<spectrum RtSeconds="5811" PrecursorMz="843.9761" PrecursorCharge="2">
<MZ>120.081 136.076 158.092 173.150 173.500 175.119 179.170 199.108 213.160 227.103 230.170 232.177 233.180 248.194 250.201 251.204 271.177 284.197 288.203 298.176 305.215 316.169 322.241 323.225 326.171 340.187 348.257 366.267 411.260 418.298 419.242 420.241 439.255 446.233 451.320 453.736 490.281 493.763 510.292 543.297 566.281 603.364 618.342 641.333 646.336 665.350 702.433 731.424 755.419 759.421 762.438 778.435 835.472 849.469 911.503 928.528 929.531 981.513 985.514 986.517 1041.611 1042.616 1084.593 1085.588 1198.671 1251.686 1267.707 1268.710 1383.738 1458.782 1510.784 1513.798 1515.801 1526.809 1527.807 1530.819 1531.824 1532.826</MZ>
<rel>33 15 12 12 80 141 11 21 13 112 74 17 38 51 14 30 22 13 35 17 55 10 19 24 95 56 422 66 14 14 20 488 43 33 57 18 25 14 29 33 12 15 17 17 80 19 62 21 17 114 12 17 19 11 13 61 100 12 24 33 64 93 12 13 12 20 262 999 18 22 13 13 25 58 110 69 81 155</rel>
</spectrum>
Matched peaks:
175.119	y1
288.203	y2
419.242	y3
490.281	y4
603.364	y5
702.433	y6
928.528	y8
1041.611	y9
1267.707	y11
420.241	b1
646.336	b3
759.421	b4
985.514	b6
1084.593	b7
1268.710	b9
158.092	y1-17
271.177	y2-17
911.503	y8-17
618.342	a3
731.424	a4
199.108	PE-28 internal
213.160	VL internal
227.103	PE internal
284.197	VLA internal
316.169	LAM internal
326.171	PEV internal
340.187	PEL internal
439.255	LPEV internal
510.292	PEVLA internal
566.281	PELPE internal
641.333	PEVLAM internal
665.350	PELPEV internal
305.215	whole tag
1085.588	b7 M+1
Possible sequences:
1. [+304.2071]-DPELPEVLAMLR - 0.99
Mods: a TMTpro tag on the N-terminus
Precursor error: +1.8 ppm
Share of listed intensity explained: 60%
Cleavages seen: 9 of 11

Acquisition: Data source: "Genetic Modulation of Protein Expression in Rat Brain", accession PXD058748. This sample is of Rattus norvegicus origin. Recorded for this sample: material: whole brain. Digestion: trypsin. Instrument used: Orbitrap Fusion. Fragmentation used: HCD.